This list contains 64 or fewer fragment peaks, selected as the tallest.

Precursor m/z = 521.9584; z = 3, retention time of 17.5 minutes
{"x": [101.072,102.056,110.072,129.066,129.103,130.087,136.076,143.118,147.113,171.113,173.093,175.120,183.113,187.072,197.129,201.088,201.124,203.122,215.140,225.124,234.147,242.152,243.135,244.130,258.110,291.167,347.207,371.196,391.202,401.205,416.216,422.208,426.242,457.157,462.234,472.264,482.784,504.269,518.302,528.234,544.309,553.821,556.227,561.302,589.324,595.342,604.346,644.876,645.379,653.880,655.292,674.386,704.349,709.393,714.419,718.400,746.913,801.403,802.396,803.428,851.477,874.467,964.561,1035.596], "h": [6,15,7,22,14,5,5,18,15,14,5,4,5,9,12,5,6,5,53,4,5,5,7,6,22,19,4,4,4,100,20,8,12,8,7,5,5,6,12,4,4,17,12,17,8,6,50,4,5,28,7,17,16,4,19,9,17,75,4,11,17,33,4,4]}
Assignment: AGEVTAALHGLKPGDK, 99%
Mods: none
Formula: C68H114N20O22
Calculated monoisotopic mass: 1562.8417 Da
Share of listed intensity explained: 51%
Bonds covered: 12 of 15
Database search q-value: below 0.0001
Protein match: Hydrogenase, putative (DVU_2399, Q729F2)
Organism: Nitratidesulfovibrio vulgaris
Annotation: {"y1": 147.11, "y4": 416.22, "y5": 544.31, "y7": 714.42, "y8": 851.48, "y8^2": 426.24, "y9": 964.56, "y9^2": 482.78, "y10": 1035.60, "y10^2": 518.30, "y11^2": 553.82, "y12^2": 604.35, "y13^2": 653.88, "y14^2": 718.40, "y15^2": 746.91, "b2": 129.07, "b3": 258.11, "y1-H2O": 129.10, "y1-NH3": 130.09, "y2-H2O": 244.13, "y12-H2O^2": 595.34, "y13-H2O^2": 644.88, "y14-H2O^2": 709.39, "a2": 101.07, "int(EVTA)": 401.21, "immonium E": 102.06, "immonium H": 110.07, "y13-H2O^2 isotope": 645.38}

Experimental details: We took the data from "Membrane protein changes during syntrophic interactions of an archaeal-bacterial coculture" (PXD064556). Species listed for the study: Nitratidesulfovibrio vulgaris str. Hildenborough and Methanococcus maripaludis S2. The study examines how membrane proteins change when the methanogenic archaeon Methanococcus maripaludis grows in syntrophic coculture with the bacterium Desulfovibrio vulgaris. Monocultures of each partner and cocultures were grown anaerobically in CCMA medium to stationary phase, in 5 biological replicates each, and analysed by label-free proteomics. Conditions of this sample: material: whole cells; medium: CCMA medium, anaerobic, 37 °C; time: stationary phase. Peptides were produced with trypsin as the protease. Instrument: Orbitrap Exploris 480; fragmentation: HCD.